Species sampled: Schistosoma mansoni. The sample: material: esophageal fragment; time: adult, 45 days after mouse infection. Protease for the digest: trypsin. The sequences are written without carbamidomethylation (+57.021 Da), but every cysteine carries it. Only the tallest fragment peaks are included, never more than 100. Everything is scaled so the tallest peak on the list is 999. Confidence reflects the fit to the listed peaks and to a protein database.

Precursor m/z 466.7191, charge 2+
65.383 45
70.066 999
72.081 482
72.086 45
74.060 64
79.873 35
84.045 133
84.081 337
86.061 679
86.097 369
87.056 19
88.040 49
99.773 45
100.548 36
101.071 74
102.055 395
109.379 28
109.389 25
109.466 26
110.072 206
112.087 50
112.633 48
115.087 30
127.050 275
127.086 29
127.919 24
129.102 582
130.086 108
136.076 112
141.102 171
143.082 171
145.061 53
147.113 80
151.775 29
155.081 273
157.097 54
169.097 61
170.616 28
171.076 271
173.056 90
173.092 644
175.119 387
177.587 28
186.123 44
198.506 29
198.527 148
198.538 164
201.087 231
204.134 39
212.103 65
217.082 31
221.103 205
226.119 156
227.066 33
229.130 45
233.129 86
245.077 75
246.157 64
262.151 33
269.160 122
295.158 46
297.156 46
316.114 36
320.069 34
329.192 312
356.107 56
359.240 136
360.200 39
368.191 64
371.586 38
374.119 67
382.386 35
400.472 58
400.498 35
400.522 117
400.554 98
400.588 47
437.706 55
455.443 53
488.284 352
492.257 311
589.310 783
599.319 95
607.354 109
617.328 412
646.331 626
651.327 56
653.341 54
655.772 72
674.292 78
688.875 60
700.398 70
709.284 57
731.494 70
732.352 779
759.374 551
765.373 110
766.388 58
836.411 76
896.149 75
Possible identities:
  AEDEELAR [confident]
Chemical formula: C37H61N11O17
Theoretical neutral mass: 931.4247 Da
Precursor error: -1.1 ppm
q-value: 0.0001
Species: Schistosoma mansoni
Peak identities:
y1+	175.119
y2+	246.157
y3+	359.240
y4+	488.284
y5+	617.328
y6+	732.352
b2+	201.087
b3+	316.114
y2-NH3+	229.130
y5-H2O+	599.319
a2+	173.092
int. EDE-H2O	356.107
int. EDE	374.119
immonium E-H2O	84.045
immonium L/I	86.097
immonium D	88.040
immonium E	102.055
immonium R-NH3	112.087